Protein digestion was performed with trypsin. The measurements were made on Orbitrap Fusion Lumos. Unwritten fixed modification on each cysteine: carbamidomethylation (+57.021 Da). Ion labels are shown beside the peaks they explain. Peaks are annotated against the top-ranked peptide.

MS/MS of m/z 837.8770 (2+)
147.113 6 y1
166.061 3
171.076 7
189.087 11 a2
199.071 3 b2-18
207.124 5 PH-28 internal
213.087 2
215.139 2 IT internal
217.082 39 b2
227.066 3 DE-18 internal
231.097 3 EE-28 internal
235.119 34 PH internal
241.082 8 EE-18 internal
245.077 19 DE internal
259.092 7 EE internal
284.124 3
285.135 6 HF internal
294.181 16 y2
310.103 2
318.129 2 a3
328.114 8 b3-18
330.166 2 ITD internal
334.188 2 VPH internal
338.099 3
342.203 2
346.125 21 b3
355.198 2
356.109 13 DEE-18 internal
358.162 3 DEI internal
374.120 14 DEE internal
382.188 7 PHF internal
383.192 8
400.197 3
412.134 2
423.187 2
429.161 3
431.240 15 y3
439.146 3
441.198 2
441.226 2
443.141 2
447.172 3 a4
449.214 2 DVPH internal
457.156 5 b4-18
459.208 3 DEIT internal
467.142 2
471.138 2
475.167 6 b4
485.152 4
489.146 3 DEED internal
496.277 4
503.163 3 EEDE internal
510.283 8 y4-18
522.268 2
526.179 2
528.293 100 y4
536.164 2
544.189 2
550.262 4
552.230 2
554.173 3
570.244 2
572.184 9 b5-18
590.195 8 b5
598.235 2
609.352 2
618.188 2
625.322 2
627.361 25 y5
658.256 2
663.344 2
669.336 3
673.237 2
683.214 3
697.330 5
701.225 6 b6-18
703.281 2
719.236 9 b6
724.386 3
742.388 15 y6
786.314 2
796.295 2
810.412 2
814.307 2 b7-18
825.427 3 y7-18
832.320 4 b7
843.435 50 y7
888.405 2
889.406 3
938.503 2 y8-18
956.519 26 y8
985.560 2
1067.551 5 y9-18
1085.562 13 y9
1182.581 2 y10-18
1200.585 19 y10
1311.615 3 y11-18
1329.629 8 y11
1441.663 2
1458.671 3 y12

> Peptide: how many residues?
Its length is 14 residues.

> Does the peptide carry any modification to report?
No, there is none to report.

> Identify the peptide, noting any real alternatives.
TDEEDEITDVPHFK - 0.99

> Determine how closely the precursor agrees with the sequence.
Calc. m/z 837.8783, error -1.6 ppm.